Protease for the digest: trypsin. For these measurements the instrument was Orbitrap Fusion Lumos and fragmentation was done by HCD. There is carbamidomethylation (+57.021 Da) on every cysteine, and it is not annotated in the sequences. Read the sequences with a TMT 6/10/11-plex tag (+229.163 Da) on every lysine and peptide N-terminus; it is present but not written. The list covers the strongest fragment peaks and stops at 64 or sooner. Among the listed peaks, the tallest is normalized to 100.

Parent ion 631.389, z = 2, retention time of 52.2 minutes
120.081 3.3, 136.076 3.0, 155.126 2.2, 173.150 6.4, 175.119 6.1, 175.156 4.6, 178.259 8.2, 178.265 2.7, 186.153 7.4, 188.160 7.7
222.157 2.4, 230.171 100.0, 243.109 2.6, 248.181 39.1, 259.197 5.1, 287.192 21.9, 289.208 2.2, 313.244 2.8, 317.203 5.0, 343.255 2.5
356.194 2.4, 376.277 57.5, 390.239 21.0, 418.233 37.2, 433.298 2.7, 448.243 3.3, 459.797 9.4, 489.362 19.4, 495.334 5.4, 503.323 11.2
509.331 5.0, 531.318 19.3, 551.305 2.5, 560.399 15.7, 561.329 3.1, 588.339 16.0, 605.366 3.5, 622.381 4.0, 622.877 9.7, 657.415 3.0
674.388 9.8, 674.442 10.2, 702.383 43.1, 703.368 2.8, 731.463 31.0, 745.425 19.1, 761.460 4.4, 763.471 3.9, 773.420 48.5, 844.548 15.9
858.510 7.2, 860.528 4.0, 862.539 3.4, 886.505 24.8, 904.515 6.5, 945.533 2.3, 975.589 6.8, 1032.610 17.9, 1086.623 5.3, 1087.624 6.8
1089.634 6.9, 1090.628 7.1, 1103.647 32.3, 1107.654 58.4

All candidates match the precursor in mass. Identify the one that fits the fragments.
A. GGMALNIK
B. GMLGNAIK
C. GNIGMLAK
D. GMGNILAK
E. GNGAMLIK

GMLGNAIK, candidate B.

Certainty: very strong
What each peak is: 230.171 whole tag; 376.277 y(1); 773.420 b(6); 702.383 b(5); 418.233 b(2); 731.463 y(5); 886.505 b(7); 287.192 b(1); 390.239 a(2); 489.362 y(2); 531.318 b(3); 745.425 a(6); 588.339 b(4); 844.548 y(6); 560.399 y(3); 503.323 a(3); 674.442 y(4); 674.388 a(5); 622.877 prec-NH3^2+; 858.510 a(7); 975.589 y(7); 259.197 a(1); 622.381 prec-H2O^2+; 657.415 y(4)-NH3; 243.109 int(GNA); 356.194 int(LGNA)